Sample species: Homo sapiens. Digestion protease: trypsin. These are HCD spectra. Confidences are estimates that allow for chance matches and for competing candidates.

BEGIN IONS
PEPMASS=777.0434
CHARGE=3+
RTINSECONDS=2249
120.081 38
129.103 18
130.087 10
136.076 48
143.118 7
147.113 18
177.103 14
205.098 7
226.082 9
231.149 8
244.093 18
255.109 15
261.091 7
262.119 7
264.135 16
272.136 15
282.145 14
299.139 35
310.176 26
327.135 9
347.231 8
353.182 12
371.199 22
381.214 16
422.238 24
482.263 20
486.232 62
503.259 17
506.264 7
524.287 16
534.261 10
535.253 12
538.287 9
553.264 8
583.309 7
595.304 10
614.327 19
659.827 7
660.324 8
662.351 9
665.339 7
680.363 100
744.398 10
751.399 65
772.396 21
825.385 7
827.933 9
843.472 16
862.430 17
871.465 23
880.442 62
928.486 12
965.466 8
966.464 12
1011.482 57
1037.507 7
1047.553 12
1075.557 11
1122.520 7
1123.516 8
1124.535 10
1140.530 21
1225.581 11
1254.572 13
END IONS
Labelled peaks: {"y1 +K": 147.11, "y2 +Y": 310.18, "y3 +A": 381.21, "y4 +T": 482.26, "y5 +T": 583.31, "y6 +P": 680.36, "y7 +A": 751.40, "y8 +E": 880.44, "y9 +M": 1011.48, "y10 +E": 1140.53, "y11 +N": 1254.57, "b2 +DR": 272.14, "b4 +VD": 486.23, "b5 +K": 614.33, "b7 +SA": 772.40, "b8 +V": 871.47, "b9 +G": 928.49, "b10 +F": 1075.56, "b11²⁺ +N": 595.30, "b12²⁺ +E": 659.83, "b15²⁺ +MEA": 825.39, "y1-H2O": 129.10, "y1-NH3": 130.09, "y6-H2O": 662.35, "y8-H2O": 862.43, "y10-H2O": 1122.52, "b2-NH3": 255.11, "b3-H2O²⁺": 177.10, "a7": 744.40, "a8": 843.47, "a10": 1047.55, "internal-GF": 205.10, "internal-NE-H2O": 226.08, "internal-NE": 244.09, "internal-EM": 261.09, "internal-FN": 262.12, "imm. F": 120.08, "imm. Y": 136.08, "b12²⁺ 13C": 660.32, "y10-H2O 13C": 1123.52}
Peptide: DRVDKSAVGFNEMEAPTTAYK
Estimated confidence: confident, 99%
Modifications: none | Formula: C100H157N27O35S | Theoretical neutral mass: 2328.1056 Da | Matched intensity: 75% | Backbone bonds with an ion: 17 of 20 | Protein match: Hematopoietic lineage cell-specific protein (HCLS1, P14317) | Location: 203-223 | Precursor neutral mass: 2328.108 Da | Order not shown by the fragments: D1-R2, V3-D4, S6-A7